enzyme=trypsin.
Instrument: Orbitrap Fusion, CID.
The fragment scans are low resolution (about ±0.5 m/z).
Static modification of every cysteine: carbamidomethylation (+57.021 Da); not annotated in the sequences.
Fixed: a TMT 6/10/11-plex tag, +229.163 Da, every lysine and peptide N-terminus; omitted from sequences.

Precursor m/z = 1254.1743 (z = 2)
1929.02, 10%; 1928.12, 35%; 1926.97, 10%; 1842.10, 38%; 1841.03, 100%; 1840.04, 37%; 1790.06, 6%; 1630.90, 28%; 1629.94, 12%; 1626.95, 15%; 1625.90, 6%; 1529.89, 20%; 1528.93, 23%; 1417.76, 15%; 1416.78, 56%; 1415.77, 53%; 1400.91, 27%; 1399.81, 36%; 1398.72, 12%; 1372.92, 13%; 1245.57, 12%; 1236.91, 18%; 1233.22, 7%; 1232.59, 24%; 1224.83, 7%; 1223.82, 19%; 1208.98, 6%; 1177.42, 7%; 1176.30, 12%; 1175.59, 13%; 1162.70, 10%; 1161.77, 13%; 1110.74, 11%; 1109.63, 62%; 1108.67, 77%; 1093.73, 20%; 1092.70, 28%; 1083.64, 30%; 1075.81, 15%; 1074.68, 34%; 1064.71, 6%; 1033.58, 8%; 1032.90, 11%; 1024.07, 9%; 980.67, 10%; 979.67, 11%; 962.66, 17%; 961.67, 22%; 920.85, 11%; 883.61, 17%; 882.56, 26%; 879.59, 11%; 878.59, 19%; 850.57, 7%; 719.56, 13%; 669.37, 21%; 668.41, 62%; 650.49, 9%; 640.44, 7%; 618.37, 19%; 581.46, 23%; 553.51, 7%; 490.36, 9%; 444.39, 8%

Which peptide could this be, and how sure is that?
ITHSPLTICFPEYTGANK
Confidence in the match: secure

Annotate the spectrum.
444.39 → b2
490.36 → y2
553.51 → a3
581.46 → b3
618.37 → y4
640.44 → a4
650.49 → b4-H2O
668.41 → b4
669.37 → b4 13C
719.56 → y5
850.57 → a6
878.59 → b6
879.59 → b6 13C
882.56 → y6
883.61 → y6 13C
920.85 → y14^2
961.67 → b7-H2O
962.66 → b7-H2O 13C
979.67 → b7
1032.90 → y16^2
1064.71 → a8
1074.68 → b8-H2O
1075.81 → b8-H2O 13C
1092.70 → b8
1093.73 → b8 13C
1108.67 → y8
1109.63 → y8 13C
1398.72 → y10-NH3
1399.81 → b10
1400.91 → b10 13C
1415.77 → y10
1416.78 → y10 13C
1528.93 → y11
1529.89 → y11 13C
1625.90 → b12
1629.94 → y12
1840.04 → y14
1926.97 → y15

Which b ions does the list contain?
b2, b3, b4, b6, b7, b8, b10 and b12.

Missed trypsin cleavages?
The peptide contains none.